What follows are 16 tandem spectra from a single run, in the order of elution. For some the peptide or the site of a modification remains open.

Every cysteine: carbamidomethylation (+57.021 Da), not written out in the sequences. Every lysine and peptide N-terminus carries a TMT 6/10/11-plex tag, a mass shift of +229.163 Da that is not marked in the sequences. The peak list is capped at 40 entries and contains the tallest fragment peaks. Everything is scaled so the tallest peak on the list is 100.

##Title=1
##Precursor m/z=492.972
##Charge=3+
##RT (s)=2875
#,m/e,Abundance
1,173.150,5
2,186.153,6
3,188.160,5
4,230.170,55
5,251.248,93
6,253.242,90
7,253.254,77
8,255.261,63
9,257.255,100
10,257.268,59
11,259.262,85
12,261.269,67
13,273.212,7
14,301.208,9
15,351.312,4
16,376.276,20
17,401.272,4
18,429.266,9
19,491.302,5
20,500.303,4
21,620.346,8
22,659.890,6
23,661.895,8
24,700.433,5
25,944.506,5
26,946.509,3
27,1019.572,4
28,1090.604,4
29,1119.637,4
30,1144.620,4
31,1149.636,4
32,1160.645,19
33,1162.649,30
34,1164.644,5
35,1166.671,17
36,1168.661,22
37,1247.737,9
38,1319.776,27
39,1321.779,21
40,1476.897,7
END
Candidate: AQAKEDK
Posterior probability: 0.85
Modified residues: only the fixed ones
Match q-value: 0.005
Identified fragments: [(376.276, "y_1"), (491.302, "y_2"), (620.346, "y_3"), (301.208, "b_1"), (429.266, "b_2"), (500.303, "b_3"), (273.212, "a_1"), (401.272, "a_2"), (1476.897, "precursor"), (230.170, "tag ion")]

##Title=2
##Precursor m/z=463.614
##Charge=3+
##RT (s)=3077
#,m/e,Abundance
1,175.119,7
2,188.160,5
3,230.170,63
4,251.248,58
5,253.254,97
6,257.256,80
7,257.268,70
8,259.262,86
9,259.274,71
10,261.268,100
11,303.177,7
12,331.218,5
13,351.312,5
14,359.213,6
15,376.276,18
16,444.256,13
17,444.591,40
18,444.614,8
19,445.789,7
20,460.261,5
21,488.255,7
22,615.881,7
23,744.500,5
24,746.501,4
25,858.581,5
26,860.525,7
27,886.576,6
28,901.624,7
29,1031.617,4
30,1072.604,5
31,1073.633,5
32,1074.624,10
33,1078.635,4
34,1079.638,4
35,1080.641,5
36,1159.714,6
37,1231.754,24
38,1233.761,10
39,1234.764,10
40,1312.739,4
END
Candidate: KLGEAEQR
Posterior probability: 0.55
Identified fragments: [(175.119, "y_1"), (303.177, "y_2"), (886.576, "b_4"), (858.581, "a_4"), (230.170, "tag ion")]

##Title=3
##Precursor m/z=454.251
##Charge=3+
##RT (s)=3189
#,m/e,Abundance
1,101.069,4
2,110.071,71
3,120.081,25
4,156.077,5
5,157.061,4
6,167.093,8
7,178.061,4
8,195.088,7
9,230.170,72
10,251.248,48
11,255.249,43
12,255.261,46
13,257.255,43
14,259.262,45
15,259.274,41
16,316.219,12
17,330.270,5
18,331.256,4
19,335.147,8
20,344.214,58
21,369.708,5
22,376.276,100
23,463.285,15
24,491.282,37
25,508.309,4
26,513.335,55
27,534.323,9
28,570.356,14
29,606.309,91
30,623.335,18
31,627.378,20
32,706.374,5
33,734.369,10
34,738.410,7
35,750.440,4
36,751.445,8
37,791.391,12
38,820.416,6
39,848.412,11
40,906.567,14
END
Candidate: SAVSCGGHK
Posterior probability: 0.45
Identified fragments: [(376.276, "y_1"), (513.335, "y_2"), (570.356, "y_3"), (627.378, "y_4"), (734.369, "b_5"), (791.391, "b_6"), (848.412, "b_7"), (706.374, "a_5"), (820.416, "a_7"), (110.071, "imm H"), (230.170, "tag ion")]

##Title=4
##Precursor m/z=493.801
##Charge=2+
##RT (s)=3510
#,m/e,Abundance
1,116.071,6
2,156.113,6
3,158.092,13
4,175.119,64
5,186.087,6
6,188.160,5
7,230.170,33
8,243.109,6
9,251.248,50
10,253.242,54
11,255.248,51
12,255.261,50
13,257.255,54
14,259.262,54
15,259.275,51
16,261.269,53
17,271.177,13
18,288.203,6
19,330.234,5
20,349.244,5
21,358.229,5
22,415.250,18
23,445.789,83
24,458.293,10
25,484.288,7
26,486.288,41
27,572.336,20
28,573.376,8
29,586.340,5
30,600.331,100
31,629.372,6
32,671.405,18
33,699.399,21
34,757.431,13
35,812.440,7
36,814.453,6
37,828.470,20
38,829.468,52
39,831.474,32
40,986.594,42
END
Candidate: GAGANVLR
Posterior probability: 0.90
Modified residues: only the fixed ones
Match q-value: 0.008
Identified fragments: [(175.119, "y_1"), (288.203, "y_2"), (629.372, "y_6"), (358.229, "b_2"), (415.250, "b_3"), (486.288, "b_4"), (600.331, "b_5"), (699.399, "b_6"), (158.092, "y_1-NH3"), (271.177, "y_2-NH3"), (484.288, "y_4-NH3"), (330.234, "a_2"), (458.293, "a_4"), (572.336, "a_5"), (671.405, "a_6"), (986.594, "precursor"), (243.109, "int GAN"), (230.170, "tag ion")]

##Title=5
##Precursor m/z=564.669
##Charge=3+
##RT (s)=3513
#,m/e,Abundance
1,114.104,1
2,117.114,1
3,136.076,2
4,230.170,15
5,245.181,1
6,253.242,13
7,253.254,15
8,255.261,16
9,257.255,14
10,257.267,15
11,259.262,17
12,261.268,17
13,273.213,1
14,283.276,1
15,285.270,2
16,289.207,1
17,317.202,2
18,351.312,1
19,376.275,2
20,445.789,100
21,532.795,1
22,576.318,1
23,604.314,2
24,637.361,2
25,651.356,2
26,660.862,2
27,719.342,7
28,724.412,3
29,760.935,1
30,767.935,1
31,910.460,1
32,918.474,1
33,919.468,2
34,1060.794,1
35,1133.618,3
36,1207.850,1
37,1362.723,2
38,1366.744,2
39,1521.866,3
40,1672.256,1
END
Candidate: not identified

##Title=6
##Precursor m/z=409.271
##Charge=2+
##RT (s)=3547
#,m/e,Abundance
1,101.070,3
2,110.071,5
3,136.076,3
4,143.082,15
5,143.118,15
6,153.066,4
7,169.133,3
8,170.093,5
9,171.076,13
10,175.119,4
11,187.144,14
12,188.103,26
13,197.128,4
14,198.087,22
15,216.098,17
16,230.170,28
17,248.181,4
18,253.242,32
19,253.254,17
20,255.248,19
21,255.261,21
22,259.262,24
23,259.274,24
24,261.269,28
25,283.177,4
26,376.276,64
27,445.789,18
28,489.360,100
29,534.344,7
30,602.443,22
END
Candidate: unassigned

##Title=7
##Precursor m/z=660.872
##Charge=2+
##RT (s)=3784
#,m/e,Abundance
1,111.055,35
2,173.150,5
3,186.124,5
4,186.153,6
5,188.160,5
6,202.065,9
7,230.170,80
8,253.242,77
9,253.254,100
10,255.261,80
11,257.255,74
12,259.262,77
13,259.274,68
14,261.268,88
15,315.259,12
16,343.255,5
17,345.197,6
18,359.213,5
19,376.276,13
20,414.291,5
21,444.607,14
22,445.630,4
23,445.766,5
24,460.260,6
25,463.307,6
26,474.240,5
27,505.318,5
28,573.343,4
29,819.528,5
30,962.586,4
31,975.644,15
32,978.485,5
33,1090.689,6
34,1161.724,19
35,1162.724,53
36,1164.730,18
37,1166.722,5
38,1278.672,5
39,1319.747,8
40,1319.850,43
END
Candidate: IAQGGCEK
Posterior probability: 0.45
Identified fragments: [(376.276, "y_1"), (505.318, "y_2"), (978.485, "y_7"), (343.255, "b_1"), (414.291, "b_2"), (315.259, "a_1"), (230.170, "tag ion")]

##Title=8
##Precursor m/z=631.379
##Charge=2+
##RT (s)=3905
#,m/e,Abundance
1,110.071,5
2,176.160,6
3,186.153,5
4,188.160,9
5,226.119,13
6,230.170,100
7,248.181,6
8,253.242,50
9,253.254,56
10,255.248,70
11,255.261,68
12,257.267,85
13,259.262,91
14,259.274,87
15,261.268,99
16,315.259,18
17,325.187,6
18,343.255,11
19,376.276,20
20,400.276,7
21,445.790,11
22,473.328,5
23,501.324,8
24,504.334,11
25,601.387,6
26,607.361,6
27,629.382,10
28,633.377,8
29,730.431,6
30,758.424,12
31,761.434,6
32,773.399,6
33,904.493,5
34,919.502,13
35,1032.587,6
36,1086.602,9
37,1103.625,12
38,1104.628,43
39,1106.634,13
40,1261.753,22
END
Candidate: LGTQEQK
Posterior probability: 0.90
Modified residues: only the fixed ones
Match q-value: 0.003
Identified fragments: [(376.276, "y_1"), (504.334, "y_2"), (633.377, "y_3"), (761.434, "y_4"), (919.502, "y_6"), (343.255, "b_1"), (400.276, "b_2"), (501.324, "b_3"), (629.382, "b_4"), (758.424, "b_5"), (315.259, "a_1"), (473.328, "a_3"), (601.387, "a_4"), (730.431, "a_5"), (1261.753, "precursor"), (230.170, "tag ion")]

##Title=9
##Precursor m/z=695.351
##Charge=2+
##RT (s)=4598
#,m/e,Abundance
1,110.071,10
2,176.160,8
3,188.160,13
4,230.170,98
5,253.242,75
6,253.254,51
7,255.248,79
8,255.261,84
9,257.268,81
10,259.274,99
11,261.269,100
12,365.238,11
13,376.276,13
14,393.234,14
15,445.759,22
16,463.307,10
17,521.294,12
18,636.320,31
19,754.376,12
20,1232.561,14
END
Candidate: YQDMCSK
Posterior probability: 0.90
Modified residues: only the fixed ones
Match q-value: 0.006
Identified fragments: [(376.276, "y_1"), (463.307, "y_2"), (754.376, "y_4"), (393.234, "b_1"), (521.294, "b_2"), (636.320, "b_3"), (365.238, "a_1"), (230.170, "tag ion")]

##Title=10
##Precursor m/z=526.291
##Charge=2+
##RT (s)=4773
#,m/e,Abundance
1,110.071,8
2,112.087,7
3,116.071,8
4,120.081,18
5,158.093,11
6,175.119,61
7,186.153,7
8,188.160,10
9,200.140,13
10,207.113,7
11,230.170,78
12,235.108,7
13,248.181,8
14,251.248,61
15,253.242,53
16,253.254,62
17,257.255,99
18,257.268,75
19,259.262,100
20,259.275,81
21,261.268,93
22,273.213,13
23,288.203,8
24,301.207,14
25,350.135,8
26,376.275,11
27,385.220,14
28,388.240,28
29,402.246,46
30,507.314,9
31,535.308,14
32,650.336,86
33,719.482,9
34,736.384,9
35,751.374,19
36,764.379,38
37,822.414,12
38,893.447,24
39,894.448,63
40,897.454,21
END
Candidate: ASFDNIR
Posterior probability: 0.90
Modified residues: only the fixed ones
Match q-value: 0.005
Identified fragments: [(175.119, "y_1"), (288.203, "y_2"), (402.246, "y_3"), (751.374, "y_6"), (301.207, "b_1"), (388.240, "b_2"), (535.308, "b_3"), (650.336, "b_4"), (764.379, "b_5"), (158.093, "y_1-NH3"), (385.220, "y_3-NH3"), (273.213, "a_1"), (507.314, "a_3"), (736.384, "a_5"), (350.135, "int SFD"), (112.087, "imm R-NH3"), (120.081, "imm F"), (230.170, "tag ion")]

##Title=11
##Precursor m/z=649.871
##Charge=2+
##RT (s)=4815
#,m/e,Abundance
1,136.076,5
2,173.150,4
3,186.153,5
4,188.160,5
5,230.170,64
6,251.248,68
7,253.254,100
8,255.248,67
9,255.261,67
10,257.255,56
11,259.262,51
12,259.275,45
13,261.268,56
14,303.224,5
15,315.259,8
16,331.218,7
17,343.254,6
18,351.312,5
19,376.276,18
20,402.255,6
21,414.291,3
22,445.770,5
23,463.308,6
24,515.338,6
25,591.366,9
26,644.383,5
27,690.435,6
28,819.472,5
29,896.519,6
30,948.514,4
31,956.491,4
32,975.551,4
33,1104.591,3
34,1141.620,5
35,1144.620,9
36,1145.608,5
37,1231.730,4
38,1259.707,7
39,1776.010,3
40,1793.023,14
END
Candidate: IACMFAK
Posterior probability: 0.30
Identified fragments: [(376.276, "y_1"), (956.491, "y_6"), (343.254, "b_1"), (414.291, "b_2"), (315.259, "a_1"), (230.170, "tag ion")]
Looks chimeric with: TALEKEEVQSK/3 at m/z 650.39, with b_2 402.255, y_2 463.308, b_3 515.338, y_3 591.366, b_4 644.383, y_4 690.435, y_5 819.472, y_6 948.514

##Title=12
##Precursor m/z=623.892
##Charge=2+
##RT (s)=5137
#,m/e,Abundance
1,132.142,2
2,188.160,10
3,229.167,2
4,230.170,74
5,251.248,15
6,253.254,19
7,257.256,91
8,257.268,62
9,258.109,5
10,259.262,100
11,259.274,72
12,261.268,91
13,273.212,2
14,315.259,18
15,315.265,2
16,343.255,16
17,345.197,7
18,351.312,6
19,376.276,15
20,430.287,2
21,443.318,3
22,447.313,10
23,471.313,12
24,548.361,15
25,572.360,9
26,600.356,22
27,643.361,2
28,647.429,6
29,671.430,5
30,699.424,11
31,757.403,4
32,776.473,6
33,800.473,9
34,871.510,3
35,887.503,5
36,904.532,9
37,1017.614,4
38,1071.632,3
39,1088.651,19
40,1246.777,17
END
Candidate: LQEVTAK
Posterior probability: 0.95
Modified residues: only the fixed ones
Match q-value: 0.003
Identified fragments: [(376.276, "y_1"), (447.313, "y_2"), (548.361, "y_3"), (647.429, "y_4"), (776.473, "y_5"), (904.532, "y_6"), (343.255, "b_1"), (471.313, "b_2"), (600.356, "b_3"), (699.424, "b_4"), (800.473, "b_5"), (871.510, "b_6"), (430.287, "y_2-NH3"), (887.503, "y_6-NH3"), (315.259, "a_1"), (443.318, "a_2"), (572.360, "a_3"), (671.430, "a_4"), (1246.777, "precursor"), (230.170, "tag ion")]

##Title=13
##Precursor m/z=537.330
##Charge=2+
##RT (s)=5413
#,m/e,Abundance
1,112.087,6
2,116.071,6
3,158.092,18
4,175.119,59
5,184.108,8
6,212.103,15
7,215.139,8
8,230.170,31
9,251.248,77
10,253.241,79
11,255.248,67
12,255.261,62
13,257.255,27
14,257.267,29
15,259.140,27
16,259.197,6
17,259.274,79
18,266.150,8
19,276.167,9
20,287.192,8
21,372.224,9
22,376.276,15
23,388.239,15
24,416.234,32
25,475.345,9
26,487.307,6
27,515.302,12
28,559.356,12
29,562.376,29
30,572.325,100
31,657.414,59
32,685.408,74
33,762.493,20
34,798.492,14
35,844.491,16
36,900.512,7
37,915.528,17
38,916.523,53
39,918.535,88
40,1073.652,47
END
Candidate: GEVGLLTR
Posterior probability: 0.98
Modified residues: only the fixed ones
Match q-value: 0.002
Identified fragments: [(175.119, "y_1"), (276.167, "y_2"), (559.356, "y_5"), (287.192, "b_1"), (416.234, "b_2"), (515.302, "b_3"), (572.325, "b_4"), (685.408, "b_5"), (798.492, "b_6"), (158.092, "y_1-NH3"), (259.140, "y_2-NH3"), (372.224, "y_3-NH3"), (259.197, "a_1"), (388.239, "a_2"), (487.307, "a_3"), (657.414, "a_5"), (1073.652, "precursor"), (112.087, "imm R-NH3"), (230.170, "tag ion")]

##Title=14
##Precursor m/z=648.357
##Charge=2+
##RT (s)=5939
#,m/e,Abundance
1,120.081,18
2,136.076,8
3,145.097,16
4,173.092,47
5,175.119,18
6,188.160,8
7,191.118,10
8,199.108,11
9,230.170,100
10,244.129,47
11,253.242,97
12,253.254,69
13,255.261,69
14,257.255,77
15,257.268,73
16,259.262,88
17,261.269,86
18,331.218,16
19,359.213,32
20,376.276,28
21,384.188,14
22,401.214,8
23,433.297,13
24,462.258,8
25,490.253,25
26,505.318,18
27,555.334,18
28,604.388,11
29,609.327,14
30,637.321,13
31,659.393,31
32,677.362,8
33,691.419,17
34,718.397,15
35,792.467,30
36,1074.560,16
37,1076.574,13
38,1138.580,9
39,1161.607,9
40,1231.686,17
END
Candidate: EMFPEGK
Posterior probability: 0.65
Identified fragments: [(376.276, "y_1"), (433.297, "y_2"), (659.393, "y_4"), (359.213, "b_1"), (490.253, "b_2"), (637.321, "b_3"), (331.218, "a_1"), (462.258, "a_2"), (609.327, "a_3"), (120.081, "imm F"), (230.170, "tag ion")]

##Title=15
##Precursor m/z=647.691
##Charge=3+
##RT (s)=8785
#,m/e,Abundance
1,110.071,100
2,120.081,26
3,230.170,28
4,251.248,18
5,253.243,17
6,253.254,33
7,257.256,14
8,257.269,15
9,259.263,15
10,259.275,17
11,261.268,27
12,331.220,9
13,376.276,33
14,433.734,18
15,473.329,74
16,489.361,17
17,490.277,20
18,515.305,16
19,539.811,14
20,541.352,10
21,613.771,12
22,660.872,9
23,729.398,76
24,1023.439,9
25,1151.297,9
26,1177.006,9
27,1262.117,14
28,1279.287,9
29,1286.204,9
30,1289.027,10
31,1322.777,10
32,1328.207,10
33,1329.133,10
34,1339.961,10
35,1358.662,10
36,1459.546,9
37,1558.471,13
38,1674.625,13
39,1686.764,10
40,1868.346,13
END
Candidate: no confident match

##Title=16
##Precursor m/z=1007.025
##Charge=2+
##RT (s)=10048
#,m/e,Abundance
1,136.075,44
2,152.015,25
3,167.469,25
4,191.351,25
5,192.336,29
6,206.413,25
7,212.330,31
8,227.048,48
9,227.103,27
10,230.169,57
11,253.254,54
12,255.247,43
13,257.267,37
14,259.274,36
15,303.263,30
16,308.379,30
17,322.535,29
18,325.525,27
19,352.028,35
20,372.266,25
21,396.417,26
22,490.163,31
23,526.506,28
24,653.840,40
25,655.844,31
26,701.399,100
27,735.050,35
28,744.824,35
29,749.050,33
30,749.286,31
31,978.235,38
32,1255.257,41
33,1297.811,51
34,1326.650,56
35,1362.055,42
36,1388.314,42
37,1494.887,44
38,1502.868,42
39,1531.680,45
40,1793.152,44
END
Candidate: unassigned

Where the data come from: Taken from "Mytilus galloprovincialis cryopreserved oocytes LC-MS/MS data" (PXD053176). This sample is of Mytilus galloprovincialis origin. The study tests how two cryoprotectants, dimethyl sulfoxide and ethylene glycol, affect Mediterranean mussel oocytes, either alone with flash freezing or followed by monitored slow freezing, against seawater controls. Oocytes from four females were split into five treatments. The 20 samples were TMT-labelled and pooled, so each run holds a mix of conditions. Recorded for this sample: material: oocytes; multiplexed conditions: seawater control, DMSO 1.5 M, ethylene glycol 1.5 M, each cryoprotectant with flash freezing or monitored slow freezing; fraction: 4. The protease used was trypsin. The mass spectrometer used for acquisition was LTQ Orbitrap Elite.